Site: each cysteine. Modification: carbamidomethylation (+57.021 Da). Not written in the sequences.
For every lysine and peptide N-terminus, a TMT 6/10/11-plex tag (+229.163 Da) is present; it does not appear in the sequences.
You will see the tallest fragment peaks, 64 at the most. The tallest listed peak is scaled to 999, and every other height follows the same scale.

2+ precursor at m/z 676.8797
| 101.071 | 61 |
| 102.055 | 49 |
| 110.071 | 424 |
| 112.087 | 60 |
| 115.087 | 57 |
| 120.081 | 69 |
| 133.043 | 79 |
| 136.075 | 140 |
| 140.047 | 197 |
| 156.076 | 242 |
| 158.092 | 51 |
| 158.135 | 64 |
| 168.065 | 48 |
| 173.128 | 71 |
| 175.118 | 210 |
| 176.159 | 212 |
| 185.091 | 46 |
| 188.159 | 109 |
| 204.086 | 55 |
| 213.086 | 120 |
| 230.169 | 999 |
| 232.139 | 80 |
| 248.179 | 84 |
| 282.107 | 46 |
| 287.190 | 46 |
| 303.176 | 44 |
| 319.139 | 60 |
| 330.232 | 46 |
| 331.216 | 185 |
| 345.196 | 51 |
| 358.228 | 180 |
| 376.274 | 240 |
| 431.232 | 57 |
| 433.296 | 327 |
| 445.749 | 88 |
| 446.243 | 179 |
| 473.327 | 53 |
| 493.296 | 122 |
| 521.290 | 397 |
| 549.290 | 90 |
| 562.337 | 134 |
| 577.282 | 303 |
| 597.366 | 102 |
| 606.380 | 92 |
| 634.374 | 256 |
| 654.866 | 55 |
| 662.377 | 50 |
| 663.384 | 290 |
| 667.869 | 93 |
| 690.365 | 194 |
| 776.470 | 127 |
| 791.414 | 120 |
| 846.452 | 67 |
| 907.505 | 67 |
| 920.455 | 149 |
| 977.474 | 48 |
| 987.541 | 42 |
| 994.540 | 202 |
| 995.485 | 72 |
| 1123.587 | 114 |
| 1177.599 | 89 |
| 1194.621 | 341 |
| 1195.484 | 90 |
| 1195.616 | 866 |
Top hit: ESMITEGK
Posterior probability: 99%
Next best: none close
Mods: only the fixed ones
Mass error: +1.9 ppm
Explained intensity: 40%
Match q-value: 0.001
Taxon: Nematostella vectensis
Neutral mass: 1351.745 Da
Order not shown by the fragments: none
What each peak is:
376.27 y_1
433.30 y_2
562.34 y_3
663.38 y_4
776.47 y_5
907.51 y_6
994.54 y_7
446.24 b_2
577.28 b_3
690.37 b_4
791.41 b_5
920.46 b_6
977.47 b_7
445.75 y_6-NH3++
331.22 a_1
549.29 a_3
667.87 prec-H2O++
102.06 immonium E
230.17 intact tag

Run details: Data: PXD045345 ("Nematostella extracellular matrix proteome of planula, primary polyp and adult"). Species: Nematostella vectensis. Peptides were generated by digestion with trypsin. Recorded on Q Exactive.